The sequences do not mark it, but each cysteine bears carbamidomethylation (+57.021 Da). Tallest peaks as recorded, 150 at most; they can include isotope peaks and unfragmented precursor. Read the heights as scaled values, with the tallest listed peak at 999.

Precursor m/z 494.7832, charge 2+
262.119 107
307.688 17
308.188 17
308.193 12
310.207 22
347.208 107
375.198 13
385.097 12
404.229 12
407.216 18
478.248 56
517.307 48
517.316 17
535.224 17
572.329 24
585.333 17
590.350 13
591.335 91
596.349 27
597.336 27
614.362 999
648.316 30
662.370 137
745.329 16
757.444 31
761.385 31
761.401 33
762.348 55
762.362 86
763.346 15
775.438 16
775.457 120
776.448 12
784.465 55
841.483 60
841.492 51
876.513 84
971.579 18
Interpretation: FGGIPLTQR, probability 0.99
Modified residues: none | Elemental formula: C45H73N13O12 | Precursor mass error: +1.7 ppm | Share of listed intensity explained: 59% | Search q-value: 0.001 | Source protein: Uncharacterized protein (A0A6M4B9T0) | Residues: 274-282 | Observed mass: 987.552 Da | Residues whose order the peaks leave open: T7-R9
Ion assignments:
404.229 y3
517.307 y4
614.362 y5
307.688 y5^2+
784.465 y7
841.492 y8
262.119 b3
375.198 b4
585.333 b6
596.349 y5-H2O
597.336 y5-NH3
347.208 a4
308.193 y5^2+ isotope

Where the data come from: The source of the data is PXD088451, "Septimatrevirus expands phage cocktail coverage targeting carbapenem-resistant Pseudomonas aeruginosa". The digest was prepared with trypsin. Run on timsTOF HT.